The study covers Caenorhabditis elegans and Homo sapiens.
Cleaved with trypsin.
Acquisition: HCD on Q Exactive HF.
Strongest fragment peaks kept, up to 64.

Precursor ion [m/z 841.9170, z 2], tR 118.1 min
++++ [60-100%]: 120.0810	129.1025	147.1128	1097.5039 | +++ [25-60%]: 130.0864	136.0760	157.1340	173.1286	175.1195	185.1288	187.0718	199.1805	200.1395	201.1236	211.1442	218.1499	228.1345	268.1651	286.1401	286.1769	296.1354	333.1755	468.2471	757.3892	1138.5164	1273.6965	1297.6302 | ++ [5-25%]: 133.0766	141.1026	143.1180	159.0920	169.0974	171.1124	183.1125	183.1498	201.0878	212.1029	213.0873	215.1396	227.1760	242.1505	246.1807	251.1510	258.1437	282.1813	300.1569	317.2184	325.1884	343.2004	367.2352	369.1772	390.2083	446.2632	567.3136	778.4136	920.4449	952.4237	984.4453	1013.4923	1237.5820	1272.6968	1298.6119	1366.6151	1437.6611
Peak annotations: 120.0810 (imm F) | 129.1025 (y1-H2O) | 130.0864 (y1-NH3) | 147.1128 (y1) | 159.0920 (imm W) | 246.1807 (y2) | 300.1569 (internal-VEA) | 317.2184 (y3) | 446.2632 (y4) | 952.4237 (b9) | 1013.4923 (y9-NH3) | 1138.5164 (b10) | 1237.5820 (b11) | 1366.6151 (b12) | 1437.6611 (b13)
Possible peptides:
- [-17.0265]-QSFIGHQNGWVEAVK - 0.90
Modifications: cyclisation to pyroglutamate on the N-terminus; Elemental formula: C77H111N21O22; Calculated mass: 1681.8213 Da; Mass error: -1.1 ppm; Bonds covered: 6 of 14; Protein: Ribosome biogenesis protein WDR12 homolog (wdr-12, P91343); Taxon: Caenorhabditis elegans